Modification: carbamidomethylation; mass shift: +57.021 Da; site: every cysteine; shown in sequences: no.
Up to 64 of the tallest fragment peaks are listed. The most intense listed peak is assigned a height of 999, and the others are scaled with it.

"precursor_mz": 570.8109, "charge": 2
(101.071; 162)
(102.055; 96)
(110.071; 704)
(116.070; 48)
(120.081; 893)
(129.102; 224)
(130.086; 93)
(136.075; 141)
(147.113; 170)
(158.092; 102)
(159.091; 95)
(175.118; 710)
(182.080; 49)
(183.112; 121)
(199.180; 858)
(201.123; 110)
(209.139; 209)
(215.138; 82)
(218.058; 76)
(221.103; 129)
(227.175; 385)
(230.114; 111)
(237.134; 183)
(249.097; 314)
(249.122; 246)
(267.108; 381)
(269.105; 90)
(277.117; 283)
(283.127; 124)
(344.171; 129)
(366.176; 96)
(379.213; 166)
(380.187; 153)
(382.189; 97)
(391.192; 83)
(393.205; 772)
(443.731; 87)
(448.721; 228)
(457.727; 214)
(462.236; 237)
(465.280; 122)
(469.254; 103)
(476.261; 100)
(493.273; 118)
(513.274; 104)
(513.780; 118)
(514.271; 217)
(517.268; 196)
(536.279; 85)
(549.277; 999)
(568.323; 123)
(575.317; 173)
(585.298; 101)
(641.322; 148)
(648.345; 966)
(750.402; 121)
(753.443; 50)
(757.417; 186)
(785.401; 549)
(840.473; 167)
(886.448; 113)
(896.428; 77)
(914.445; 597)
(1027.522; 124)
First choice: ILEHVSTWR [firm, 99%]
Elemental formula: C52H81N15O14 | Calculated mass: 1139.6087 Da | Precursor mass error: -1.3 ppm | Matched intensity: 61%
Labelled peaks:
(101.071; 162) = none
(102.055; 96) = immonium E
(110.071; 704) = immonium H
(116.070; 48) = none
(120.081; 893) = none
(129.102; 224) = none
(130.086; 93) = none
(136.075; 141) = none
(147.113; 170) = none
(158.092; 102) = y1-NH3
(159.091; 95) = immonium W
(175.118; 710) = y1
(182.080; 49) = none
(183.112; 121) = none
(199.180; 858) = a2
(201.123; 110) = none
(209.139; 209) = int. HV-CO
(215.138; 82) = none
(218.058; 76) = none
(221.103; 129) = none
(227.175; 385) = b2
(230.114; 111) = none
(237.134; 183) = int. HV
(249.097; 314) = int. EH-H2O
(249.122; 246) = none
(267.108; 381) = int. EH
(269.105; 90) = none
(277.117; 283) = none
(283.127; 124) = none
(344.171; 129) = y2-NH3
(366.176; 96) = int. EHV
(379.213; 166) = none
(380.187; 153) = none
(382.189; 97) = none
(391.192; 83) = none
(393.205; 772) = y6++
(443.731; 87) = none
(448.721; 228) = y7-H2O++
(457.727; 214) = y7++
(462.236; 237) = none
(465.280; 122) = a4
(469.254; 103) = none
(476.261; 100) = none
(493.273; 118) = b4
(513.274; 104) = none
(513.780; 118) = none
(514.271; 217) = y8++
(517.268; 196) = none
(536.279; 85) = none
(549.277; 999) = y4
(568.323; 123) = none
(575.317; 173) = none
(585.298; 101) = none
(641.322; 148) = none
(648.345; 966) = y5
(750.402; 121) = none
(753.443; 50) = none
(757.417; 186) = none
(785.401; 549) = y6
(840.473; 167) = none
(886.448; 113) = none
(896.428; 77) = y7-H2O
(914.445; 597) = y7
(1027.522; 124) = y8

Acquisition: Sample species: Homo sapiens. The sample: run type: fraction series; strain: HCCLM3; material: cells; health: hepatocellular carcinoma; method: Q Exactive, data-dependent LC-MS/MS. Fragmentation technique: HCD.